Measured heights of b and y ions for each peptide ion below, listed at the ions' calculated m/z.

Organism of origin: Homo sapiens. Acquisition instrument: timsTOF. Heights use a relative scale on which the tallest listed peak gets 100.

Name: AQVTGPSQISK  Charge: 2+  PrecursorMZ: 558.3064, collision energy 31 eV
BEGIN PEAKS
299.171 41 b3
400.219 18 b4
659.372 42 y6
716.394 89 y7
769.384 70 b8
817.441 32 y8
916.510 100 y9
END PEAKS

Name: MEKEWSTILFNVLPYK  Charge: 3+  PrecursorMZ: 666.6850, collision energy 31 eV
BEGIN PEAKS
503.239 100 b8++
559.781 61 b9++
739.871 77 b12++
880.493 37 y7
892.387 25 b7
993.577 38 y8
1005.471 13 b8
1118.555 36 b9
END PEAKS

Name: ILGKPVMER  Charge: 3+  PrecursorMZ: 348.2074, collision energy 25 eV
BEGIN PEAKS
304.162 16 y2
316.165 37 y5++
435.202 48 y3
534.270 39 y4
631.323 100 y5
816.440 34 y7
END PEAKS

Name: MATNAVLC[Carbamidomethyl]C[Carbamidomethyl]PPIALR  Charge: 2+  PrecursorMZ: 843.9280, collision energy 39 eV
BEGIN PEAKS
304.133 80 b3
359.240 50 y3
489.213 100 b5
569.377 64 y5
666.430 79 y6
826.460 61 y7
986.491 92 y8
1099.575 97 y9
1198.644 66 y10
END PEAKS

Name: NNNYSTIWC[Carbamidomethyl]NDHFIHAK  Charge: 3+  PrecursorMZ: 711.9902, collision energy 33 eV
BEGIN PEAKS
355.209 34 y3
376.714 82 y6++
664.304 81 y10++
720.846 47 y11++
771.370 100 y12++
814.886 92 y13++
896.417 26 y14++
953.439 67 y15++
981.490 31 y8
1141.521 31 y9
END PEAKS

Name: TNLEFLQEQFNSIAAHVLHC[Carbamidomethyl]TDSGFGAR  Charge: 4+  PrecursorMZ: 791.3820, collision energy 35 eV
BEGIN PEAKS
216.098 56 b2
329.182 100 b3
458.225 31 b4
485.706 27 y9++
507.267 53 y5
554.235 76 y10++
594.299 67 y6
605.293 48 b5
660.312 51 y12++
709.326 38 y7
718.377 42 b6
728.841 94 y13++
764.360 41 y14++
799.878 61 y15++
810.374 27 y8
846.436 36 b7
856.420 64 y16++
899.936 30 y17++
922.452 47 b16++
956.958 26 y18++
970.405 36 y9
1094.521 21 y20++
1107.464 24 y10
1159.043 32 y21++
1220.548 24 y11
1223.072 89 y22++
1527.712 19 y14
END PEAKS

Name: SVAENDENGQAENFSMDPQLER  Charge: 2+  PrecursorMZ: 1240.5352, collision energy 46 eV
BEGIN PEAKS
642.357 100 y5
757.384 52 y6
859.343 85 b8
1236.568 40 y10
1358.546 23 b13
1436.647 59 y12
END PEAKS

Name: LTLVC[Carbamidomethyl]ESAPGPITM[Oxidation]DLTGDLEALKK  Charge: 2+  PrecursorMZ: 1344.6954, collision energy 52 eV
BEGIN PEAKS
587.322 68 b5
701.456 100 y6
873.504 61 y8
874.434 76 b8
1087.636 69 y10
END PEAKS

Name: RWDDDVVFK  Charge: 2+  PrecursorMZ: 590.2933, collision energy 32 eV
BEGIN PEAKS
294.181 53 y2
393.250 26 y3
492.318 17 y4
573.242 33 b4
688.269 95 b5
722.372 33 y6
787.337 100 b6
886.405 68 b7
1033.474 42 b8
END PEAKS

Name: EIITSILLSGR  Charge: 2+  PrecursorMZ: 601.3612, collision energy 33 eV
BEGIN PEAKS
232.140 35 y2
243.134 49 b2
319.172 65 y3
356.218 25 b3
432.257 46 y4
457.266 46 b4
544.298 17 b5
545.341 28 y5
657.382 40 b6
658.425 100 y6
745.457 82 y7
770.466 52 b7
846.504 83 y8
959.588 47 y9
END PEAKS

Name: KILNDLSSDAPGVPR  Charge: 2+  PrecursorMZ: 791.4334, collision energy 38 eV
BEGIN PEAKS
525.314 36 y5
584.340 100 b5
697.424 95 b6
784.456 92 b7
798.410 50 y8
986.515 75 b9
1113.553 55 y11
1340.680 49 y13
END PEAKS

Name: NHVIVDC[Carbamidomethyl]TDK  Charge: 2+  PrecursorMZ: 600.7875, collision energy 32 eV
BEGIN PEAKS
252.109 44 b2
262.140 40 y2
351.178 100 b3
464.262 52 b4
523.218 61 y4
563.330 79 b5
638.245 43 y5
678.357 55 b6
737.313 41 y6
850.398 25 y7
949.466 63 y8
1054.462 27 b9
1086.525 68 y9
END PEAKS

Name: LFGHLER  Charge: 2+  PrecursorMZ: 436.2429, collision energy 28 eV
BEGIN PEAKS
417.246 37 y3
455.240 65 b4
554.305 33 y4
568.324 20 b5
611.326 100 y5
758.394 41 y6
END PEAKS